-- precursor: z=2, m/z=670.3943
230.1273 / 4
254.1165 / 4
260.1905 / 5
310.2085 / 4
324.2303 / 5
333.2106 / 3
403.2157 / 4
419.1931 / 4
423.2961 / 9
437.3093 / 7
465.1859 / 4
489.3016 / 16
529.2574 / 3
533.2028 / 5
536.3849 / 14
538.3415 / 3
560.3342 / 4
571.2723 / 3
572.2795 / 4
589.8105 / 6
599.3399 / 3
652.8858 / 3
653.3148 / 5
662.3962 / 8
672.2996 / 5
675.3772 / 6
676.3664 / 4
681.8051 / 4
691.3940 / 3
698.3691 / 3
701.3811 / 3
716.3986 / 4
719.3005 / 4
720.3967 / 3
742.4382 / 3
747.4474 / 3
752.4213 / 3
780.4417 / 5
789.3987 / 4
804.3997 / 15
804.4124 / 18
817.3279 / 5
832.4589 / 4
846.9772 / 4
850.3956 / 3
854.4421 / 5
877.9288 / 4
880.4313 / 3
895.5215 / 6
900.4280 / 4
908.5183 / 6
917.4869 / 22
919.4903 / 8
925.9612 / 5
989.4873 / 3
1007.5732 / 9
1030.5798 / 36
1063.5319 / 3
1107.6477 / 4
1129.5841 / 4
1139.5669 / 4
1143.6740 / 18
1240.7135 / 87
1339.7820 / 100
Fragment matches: 1339.78 [precursor]; 1240.71 [y12]; 1030.58 [y10]; 917.49 [y9]; 804.41 [y8]; 1143.67 [y11]; 489.30 [y5]; 536.38 [b5]; 1007.57 [b10]; 423.30 [b4]; 437.31 [int. PIII]; 675.38 [y7]; 908.52 [b9]; 780.44 [b7]; 324.23 [int. PII]; 560.33 [y6]; 310.21 [b3]; 333.21 [y3]
Putative peptide: VPIIIEDAGVVSK 0.99
Mods: none
Chemical formula: C61H106N14O19
Monoisotopic mass: 1338.7759 Da
Precursor error: -1.4 ppm
Matched intensity: 65%
Source protein: 3-phosphoshikimate 1-carboxyvinyltransferase (aroA, A0A1M5T8M1)
Species: Flavobacterium johnsoniae
Measured neutral mass: 1338.774 Da

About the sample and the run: The specimen is from Flavobacterium johnsoniae. Sample details: medium: CYE medium. Proteins were cut into peptides with trypsin. Instrument of acquisition: timsTOF Pro.